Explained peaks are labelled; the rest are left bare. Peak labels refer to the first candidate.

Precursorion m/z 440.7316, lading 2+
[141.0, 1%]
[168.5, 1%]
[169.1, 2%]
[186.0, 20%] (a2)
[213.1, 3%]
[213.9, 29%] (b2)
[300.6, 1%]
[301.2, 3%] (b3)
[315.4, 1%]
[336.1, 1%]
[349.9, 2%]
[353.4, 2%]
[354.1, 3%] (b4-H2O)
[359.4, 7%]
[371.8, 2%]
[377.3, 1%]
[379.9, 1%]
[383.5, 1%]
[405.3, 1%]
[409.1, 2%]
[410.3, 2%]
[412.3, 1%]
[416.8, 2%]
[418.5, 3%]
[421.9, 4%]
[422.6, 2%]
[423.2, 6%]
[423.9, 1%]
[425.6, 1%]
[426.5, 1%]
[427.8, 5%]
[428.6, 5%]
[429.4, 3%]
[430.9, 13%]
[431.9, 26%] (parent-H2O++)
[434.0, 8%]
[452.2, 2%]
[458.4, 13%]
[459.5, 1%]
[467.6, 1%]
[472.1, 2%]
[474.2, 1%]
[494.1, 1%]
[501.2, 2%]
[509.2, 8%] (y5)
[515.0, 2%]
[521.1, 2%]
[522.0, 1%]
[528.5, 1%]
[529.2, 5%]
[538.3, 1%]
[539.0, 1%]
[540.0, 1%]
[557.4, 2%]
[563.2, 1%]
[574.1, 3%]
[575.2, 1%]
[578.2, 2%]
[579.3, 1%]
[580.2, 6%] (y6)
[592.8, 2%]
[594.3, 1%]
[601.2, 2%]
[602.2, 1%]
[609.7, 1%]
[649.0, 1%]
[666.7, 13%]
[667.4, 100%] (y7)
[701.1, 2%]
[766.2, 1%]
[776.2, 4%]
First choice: NVSAGSFAK
Estimated probability: 98%
Mods: none
Formula: C38H61N11O13
Monoisotopic mass: 879.4450 Da
Observed mass: 879.449 Da
Residues whose order the peaks leave open: N1-V2, G5-K9

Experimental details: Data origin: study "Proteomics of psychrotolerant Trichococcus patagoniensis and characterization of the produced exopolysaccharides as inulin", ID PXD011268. In terms of species, the sample is from Trichococcus patagoniensis. Enzymatic digestion was performed using trypsin. Note that the data were acquired on LTQ Orbitrap with CID fragmentation. Fragment tolerance: 0.5 m/z.